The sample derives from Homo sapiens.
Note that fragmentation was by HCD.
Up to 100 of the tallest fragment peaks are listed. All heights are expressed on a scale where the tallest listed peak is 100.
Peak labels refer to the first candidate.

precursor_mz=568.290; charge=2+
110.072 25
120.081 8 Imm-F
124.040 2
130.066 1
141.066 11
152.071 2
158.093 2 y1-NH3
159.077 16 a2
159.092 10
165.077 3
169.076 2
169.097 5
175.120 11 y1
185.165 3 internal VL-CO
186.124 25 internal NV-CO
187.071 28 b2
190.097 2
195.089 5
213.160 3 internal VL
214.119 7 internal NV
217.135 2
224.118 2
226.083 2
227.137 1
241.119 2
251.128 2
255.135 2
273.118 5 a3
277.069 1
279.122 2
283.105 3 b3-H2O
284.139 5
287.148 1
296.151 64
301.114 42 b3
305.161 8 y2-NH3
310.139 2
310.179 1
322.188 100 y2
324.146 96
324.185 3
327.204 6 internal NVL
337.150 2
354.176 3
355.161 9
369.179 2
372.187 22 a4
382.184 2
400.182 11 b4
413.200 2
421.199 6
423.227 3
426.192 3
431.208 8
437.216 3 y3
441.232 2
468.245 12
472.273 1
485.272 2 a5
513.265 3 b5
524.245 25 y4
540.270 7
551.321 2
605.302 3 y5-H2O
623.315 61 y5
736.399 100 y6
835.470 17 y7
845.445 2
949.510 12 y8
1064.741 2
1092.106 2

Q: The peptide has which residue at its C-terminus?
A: Arginine, i.e. R.

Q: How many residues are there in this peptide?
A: The peptide is 10 residues long.

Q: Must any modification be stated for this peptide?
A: Negative.

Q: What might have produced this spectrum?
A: GENVLVSDFR - 0.99

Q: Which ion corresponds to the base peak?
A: m/z 736.399 corresponds to y6, i.e. the last 6 residues (LVSDFR), charge 1+.

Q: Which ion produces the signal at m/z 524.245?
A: The signal at m/z 524.245 corresponds to y4, namely the last 4 residues (SDFR), charge 1+.

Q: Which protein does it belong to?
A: 1-acylglycerol-3-phosphate O-acyltransferase PNPLA3 (PNPLA3, Q9NST1), residues 124 to 133.